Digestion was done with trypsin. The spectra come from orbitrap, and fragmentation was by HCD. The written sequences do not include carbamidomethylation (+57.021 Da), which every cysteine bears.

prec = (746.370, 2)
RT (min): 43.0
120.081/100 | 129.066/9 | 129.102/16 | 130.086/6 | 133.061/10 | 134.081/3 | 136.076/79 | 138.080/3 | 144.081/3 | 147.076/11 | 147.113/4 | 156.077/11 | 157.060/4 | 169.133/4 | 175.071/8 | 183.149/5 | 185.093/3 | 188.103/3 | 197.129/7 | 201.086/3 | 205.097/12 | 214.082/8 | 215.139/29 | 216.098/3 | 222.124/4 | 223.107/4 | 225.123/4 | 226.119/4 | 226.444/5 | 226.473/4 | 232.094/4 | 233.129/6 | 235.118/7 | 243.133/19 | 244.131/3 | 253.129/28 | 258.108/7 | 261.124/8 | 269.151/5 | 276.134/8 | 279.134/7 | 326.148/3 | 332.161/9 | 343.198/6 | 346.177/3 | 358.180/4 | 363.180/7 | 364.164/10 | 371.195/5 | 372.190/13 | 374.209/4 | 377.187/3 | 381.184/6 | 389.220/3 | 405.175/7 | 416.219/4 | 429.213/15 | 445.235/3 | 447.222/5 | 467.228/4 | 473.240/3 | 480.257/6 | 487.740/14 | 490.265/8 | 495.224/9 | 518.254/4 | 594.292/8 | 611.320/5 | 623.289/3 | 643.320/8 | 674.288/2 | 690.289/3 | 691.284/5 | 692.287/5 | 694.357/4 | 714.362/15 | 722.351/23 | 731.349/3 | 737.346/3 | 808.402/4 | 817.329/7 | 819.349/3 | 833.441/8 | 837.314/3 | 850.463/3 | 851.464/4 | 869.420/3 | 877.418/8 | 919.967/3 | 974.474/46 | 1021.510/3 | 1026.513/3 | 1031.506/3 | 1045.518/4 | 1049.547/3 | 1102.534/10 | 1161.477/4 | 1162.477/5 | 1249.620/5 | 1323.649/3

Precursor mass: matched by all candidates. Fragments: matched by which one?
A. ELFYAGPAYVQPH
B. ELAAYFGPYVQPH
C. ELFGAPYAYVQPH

Option C: ELFGAPYAYVQPH. Per candidate, the matched b and y ions number 9 for A, 7 for B and 15 for C.

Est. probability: 99%
Matched peaks: 120.081 is immonium F, 129.066 is int GA, 136.076 is immonium Y, 156.077 is y1, 205.097 is int FG, 215.139 is a2, 225.123 is b2-H2O, 226.119 is int QP, 233.129 is int PY-CO, 235.118 is y2-H2O, 243.133 is b2, 253.129 is y2, 261.124 is int PY, 276.134 is int FGA, 332.161 is int APY, 363.180 is y3-H2O, 364.164 is y3-NH3, 372.190 is b3-H2O, 381.184 is y3, 389.220 is int LFGA, 429.213 is b4-H2O, 447.222 is b4, 480.257 is y4, 487.740 is y8++, 490.265 is a5, 495.224 is int PYAY, 518.254 is b5, 594.292 is int PYAYV, 643.320 is y5, 714.362 is y6, 722.351 is int PYAYVQ, 877.418 is y7, 974.474 is y8, 1045.518 is y9, 1102.534 is y10, 1249.620 is y11